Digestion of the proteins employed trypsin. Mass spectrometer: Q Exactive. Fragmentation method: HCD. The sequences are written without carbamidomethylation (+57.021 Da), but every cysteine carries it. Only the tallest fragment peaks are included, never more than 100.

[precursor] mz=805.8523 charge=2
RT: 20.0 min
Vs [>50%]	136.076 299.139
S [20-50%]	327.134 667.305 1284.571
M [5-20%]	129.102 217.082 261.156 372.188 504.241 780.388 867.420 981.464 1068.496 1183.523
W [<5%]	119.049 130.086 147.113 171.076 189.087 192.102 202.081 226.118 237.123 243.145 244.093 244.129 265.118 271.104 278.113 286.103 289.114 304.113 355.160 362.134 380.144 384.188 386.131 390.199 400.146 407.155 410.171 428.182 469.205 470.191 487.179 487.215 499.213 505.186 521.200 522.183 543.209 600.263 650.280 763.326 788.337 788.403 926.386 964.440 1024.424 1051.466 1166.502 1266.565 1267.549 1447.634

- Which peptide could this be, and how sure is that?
  YYTDSNSIYNENK (99%)

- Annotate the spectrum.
  * 129.10 = y1-H2O
* 130.09 = y1-NH3
* 136.08 = Imm-Y
* 147.11 = y1
* 189.09 = internal-TD-CO
* 202.08 = internal-SN
* 217.08 = internal-TD
* 237.12 = internal-YT-CO
* 243.15 = y2-H2O
* 244.09 = internal-NE
* 244.13 = y2-NH3
* 261.16 = y2
* 265.12 = internal-YT
* 271.10 = internal-SNS-H2O
* 278.11 = internal-YN
* 286.10 = internal-TDS-H2O
* 289.11 = internal-SNS
* 299.14 = a2
* 304.11 = internal-TDS
* 327.13 = b2
* 362.13 = internal-YTD-H2O
* 372.19 = y3-H2O
* 380.14 = internal-YTD
* 390.20 = y3
* 407.16 = internal-YNE
* 410.17 = b3-H2O
* 428.18 = b3
* 487.22 = y4-NH3
* 504.24 = y4
* 521.20 = internal-YNEN
* 543.21 = b4
* 650.28 = y5-NH3
* 667.31 = y5
* 780.39 = y6
* 867.42 = y7
* 926.39 = b8-H2O
* 964.44 = y8-NH3
* 981.46 = y8
* 1051.47 = y9-NH3
* 1068.50 = y9
* 1166.50 = y10-NH3
* 1183.52 = y10
* 1266.57 = y11-H2O
* 1267.55 = y11-NH3
* 1284.57 = y11
* 1447.63 = y12

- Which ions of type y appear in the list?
  y1, y2, y3, y4, y5, y6, y7, y8, y9, y10, y11 and y12.

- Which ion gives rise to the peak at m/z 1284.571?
  m/z 1284.571 corresponds to y11, i.e. the last 11 residues (TDSNSIYNENK), charge 1+.